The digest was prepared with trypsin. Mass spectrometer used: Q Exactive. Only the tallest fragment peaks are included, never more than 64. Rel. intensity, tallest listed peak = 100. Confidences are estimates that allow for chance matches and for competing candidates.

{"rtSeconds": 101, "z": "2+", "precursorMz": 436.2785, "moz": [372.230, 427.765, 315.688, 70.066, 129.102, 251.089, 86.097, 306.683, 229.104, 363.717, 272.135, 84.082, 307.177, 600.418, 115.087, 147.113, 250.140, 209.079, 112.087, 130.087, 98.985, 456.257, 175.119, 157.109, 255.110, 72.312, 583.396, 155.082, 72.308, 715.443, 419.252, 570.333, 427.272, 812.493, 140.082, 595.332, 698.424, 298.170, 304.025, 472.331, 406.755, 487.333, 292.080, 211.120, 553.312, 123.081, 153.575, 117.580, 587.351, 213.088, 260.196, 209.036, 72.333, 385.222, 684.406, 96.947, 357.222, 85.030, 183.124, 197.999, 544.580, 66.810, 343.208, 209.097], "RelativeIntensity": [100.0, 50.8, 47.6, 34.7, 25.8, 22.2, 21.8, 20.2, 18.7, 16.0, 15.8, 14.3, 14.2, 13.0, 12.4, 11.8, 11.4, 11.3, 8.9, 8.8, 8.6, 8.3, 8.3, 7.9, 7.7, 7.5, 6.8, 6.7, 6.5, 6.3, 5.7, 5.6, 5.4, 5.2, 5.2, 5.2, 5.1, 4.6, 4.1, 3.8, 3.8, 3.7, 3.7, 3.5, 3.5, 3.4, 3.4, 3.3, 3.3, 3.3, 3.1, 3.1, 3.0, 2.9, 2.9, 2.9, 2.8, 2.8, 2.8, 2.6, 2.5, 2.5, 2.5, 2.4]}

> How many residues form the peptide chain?
Its length is 7 residues.

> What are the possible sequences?
RDIARIK
Confidence in the match: 99%

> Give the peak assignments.
84.082 imm. K-NH3, 86.097 imm. L/I, 112.087 imm. R-NH3, 129.102 y1-H2O, 130.087 y1-NH3, 147.113 y1, 255.110 b2-NH3, 260.196 y2, 272.135 b2, 298.170 b5-NH3^2+, 306.683 b5^2+, 357.222 a3, 385.222 b3, 427.272 prec-H2O^2+, 427.765 prec-NH3^2+, 456.257 b4, 487.333 y4, 583.396 y5-NH3, 595.332 b5-NH3, 600.418 y5, 698.424 y6-NH3, 715.443 y6

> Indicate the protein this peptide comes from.
Large ribosomal subunit protein uL29 (rpmC, A0A0K2GAK8), residues 50 to 56.

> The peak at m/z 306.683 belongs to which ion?
That's b5^2+ at m/z 306.683, in other words the first 5 residues (RDIAR), charge 2+.